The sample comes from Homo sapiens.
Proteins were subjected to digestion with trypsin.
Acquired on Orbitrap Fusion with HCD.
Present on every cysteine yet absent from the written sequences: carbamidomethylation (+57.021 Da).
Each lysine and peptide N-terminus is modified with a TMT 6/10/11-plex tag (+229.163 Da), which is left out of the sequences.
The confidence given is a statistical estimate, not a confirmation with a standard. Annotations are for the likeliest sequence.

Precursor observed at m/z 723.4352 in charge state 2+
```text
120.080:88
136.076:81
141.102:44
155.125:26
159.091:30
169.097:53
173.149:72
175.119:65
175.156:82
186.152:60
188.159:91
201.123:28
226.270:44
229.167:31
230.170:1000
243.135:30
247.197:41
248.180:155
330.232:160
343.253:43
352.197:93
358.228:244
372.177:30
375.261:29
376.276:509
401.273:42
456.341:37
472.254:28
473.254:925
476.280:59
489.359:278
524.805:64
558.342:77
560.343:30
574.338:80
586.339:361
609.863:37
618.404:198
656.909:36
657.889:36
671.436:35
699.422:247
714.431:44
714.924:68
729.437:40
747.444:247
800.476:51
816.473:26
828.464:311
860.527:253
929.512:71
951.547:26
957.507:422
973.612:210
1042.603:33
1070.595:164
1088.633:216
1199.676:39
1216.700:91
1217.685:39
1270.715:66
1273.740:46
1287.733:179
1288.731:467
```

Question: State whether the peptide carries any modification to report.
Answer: Nope.

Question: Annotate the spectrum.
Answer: y1 +K 376.276; y2 +I 489.359; y3 +E 618.404; y4 +E 747.444; y5 +L 860.527; y6 +I 973.612; y7 +D 1088.633; b1 +Q 358.228; b2 +D 473.254; b3 +I 586.339; b4 +L 699.422; b5 +E 828.464; b6 +E 957.507; b7 +I 1070.595; y4-H2O 729.437; a1 330.232; a3 558.342; a5 800.476; a6 929.512; a7 1042.603; parent-H2O++ 714.431; parent-NH3++ 714.924; int. LE 243.135; int. LEE 372.177; cleaved tag 230.170

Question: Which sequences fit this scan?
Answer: QDILEEIK - very high

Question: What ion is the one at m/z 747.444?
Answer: The peak at m/z 747.444 is assigned to y4, which represents the last 4 residues (EEIK), charge 1+.

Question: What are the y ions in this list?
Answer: y1, y2, y3, y4, y5, y6 and y7.

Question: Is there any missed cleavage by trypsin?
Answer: Missed cleavages: none.

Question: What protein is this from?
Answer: Ribonucleases P/MRP protein subunit POP1 (POP1, Q99575), residues 337 to 344.